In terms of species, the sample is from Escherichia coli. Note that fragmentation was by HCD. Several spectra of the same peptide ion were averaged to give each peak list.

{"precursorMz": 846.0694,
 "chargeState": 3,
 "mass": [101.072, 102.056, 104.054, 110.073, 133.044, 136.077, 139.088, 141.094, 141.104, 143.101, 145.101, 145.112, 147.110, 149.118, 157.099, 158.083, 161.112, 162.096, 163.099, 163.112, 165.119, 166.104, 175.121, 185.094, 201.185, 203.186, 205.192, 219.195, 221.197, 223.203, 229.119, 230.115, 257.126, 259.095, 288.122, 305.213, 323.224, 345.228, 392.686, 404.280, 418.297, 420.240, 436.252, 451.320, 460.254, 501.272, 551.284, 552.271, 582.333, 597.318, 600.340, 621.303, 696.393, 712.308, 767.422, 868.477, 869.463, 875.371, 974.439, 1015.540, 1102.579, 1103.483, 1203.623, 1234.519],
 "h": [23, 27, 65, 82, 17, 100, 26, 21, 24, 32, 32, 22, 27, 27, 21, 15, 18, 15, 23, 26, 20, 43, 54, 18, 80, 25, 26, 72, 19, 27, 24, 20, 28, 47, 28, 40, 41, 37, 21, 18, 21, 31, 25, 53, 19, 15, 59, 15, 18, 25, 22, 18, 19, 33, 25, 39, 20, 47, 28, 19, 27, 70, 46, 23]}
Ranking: {"(itraq8)-SC(cam)C(cam)YVEMVTSFTAVHDVAR": "99%"}
Modified residues: an iTRAQ 8-plex tag on the N-terminus, carbamidomethylation on C2 and carbamidomethylation on C3 | Monoisotopic mass: 2535.1863 Da | Intensity explained: 42% | Taxon: Escherichia coli
Peak identities:
immonium E	102.06
immonium M	104.05
immonium H	110.07
immonium C(cam)	133.04
immonium Y	136.08
y1	175.12
intact tag	305.21
y3	345.23
y4	460.25
b2	552.27
y5	597.32
y6	696.39
b3	712.31
y7	767.42
y8	868.48
b4	875.37
b5	974.44
y9	1015.54
y10	1102.58
b6	1103.48
y11	1203.62
b7	1234.52